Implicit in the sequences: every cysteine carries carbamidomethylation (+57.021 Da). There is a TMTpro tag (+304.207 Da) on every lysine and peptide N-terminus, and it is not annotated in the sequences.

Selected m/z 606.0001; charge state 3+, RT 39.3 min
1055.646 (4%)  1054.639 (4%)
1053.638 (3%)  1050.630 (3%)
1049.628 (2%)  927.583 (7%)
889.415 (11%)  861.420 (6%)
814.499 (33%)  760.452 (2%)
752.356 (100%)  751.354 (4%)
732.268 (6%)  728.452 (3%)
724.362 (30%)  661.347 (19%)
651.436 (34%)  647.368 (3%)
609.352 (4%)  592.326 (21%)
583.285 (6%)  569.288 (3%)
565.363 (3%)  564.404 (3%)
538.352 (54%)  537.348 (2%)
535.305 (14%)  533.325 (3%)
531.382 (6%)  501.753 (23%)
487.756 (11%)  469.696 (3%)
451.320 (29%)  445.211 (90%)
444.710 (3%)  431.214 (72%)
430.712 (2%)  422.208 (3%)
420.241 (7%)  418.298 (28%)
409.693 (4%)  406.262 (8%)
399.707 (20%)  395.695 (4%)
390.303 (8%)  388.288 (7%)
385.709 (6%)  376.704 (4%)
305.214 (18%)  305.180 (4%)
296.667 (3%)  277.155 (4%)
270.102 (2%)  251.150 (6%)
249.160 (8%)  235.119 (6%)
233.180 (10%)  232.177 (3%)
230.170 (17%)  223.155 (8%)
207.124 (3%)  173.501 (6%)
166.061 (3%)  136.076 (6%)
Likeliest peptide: TEGCHLYLSK (99%)
Modifications: only the fixed ones
Molecular formula: C68[13C]14H132N16[15N]4O23S
Calculated mass: 1814.9846 Da
Error: -3.4 ppm
Matched intensity: 62%
Backbone bonds with an ion: 9 of 9
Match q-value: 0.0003
Fragment matches:
* 752.36 = b4
* 445.21 = b5^2+
* 538.35 = y2
* 651.44 = y3
* 814.50 = y4
* 724.36 = a4
* 451.32 = y1
* 501.75 = b6^2+
* 592.33 = b3
* 305.21 = whole tag
* 535.31 = b2
* 889.42 = b5
* 406.26 = b1
* 223.16 = internal HL-28
* 249.16 = internal LY-28
* 927.58 = y5
* 136.08 = immonium Y
* 251.15 = internal HL
* 583.29 = b7^2+
* 861.42 = a5
* 277.16 = internal LY

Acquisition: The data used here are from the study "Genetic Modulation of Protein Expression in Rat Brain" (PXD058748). Origin (species): Rattus norvegicus. Recorded for this sample: material: whole brain. The protein sample was treated with trypsin for digestion. Fragmentation by HCD; spectra measured on Orbitrap Fusion.